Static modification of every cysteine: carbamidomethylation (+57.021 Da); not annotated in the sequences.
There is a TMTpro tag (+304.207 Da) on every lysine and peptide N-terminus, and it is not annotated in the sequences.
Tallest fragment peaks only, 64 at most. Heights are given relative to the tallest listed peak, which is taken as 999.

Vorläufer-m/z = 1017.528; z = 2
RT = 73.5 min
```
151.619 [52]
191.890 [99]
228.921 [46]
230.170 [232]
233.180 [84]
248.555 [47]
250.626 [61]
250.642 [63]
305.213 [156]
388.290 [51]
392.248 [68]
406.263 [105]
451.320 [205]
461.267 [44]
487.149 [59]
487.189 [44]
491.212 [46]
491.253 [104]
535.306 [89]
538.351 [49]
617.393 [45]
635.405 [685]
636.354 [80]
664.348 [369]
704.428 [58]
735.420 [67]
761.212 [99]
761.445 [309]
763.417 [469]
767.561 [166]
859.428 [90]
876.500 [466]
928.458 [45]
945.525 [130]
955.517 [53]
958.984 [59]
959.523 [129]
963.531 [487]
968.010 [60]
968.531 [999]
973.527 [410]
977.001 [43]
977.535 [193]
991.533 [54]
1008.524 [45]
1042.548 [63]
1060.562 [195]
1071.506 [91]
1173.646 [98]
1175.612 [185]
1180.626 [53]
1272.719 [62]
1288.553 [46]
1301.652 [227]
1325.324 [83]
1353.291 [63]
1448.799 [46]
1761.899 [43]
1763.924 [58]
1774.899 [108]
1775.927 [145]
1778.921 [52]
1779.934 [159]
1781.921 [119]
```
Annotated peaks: y(1) at 451.320; y(2) at 538.351; y(3) at 635.405; y(5) at 859.428; y(7) at 1071.506; b(1) at 406.263; b(2) at 535.306; b(3) at 664.348; b(4) at 763.417; b(5) at 876.500; b(6) at 963.531; b(8) at 1175.612; y(3)-H2O at 617.393; y(4)-H3PO4 at 704.428; y(5)-H3PO4 at 761.445; y(7)-H3PO4 at 973.527; y(8)-H3PO4 at 1060.562; y(9)-H3PO4 at 1173.646; y(10)-H3PO4 at 1272.719; b(6)-H2O at 945.525; b(10)-H3PO4 at 1301.652; a(3) at 636.354; a(4) at 735.420; p-H3PO4^2 at 968.531; tag ion at 305.213
Putative IDs:
1. TEEVLSPDGS(ph)PSK, strong
PTMs: phosphorylation on S10
Formula: C72[13C]14H143N16[15N]4O33P
Calculated monoisotopic mass: 2033.0215 Da
Intensity explained: 67%
Cleavages seen: 10 of 12
Order taken from the database: P7-D8, G9-S10

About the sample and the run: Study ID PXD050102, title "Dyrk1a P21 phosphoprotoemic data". The sample material stems from Mus musculus. Sample details: material: whole brain; time: postnatal day 21; extract: phosphopeptide immunoaffinity enrichment. Cleaved with trypsin. The peptide ions were fragmented by HCD; the mass spectrometer was Orbitrap Fusion.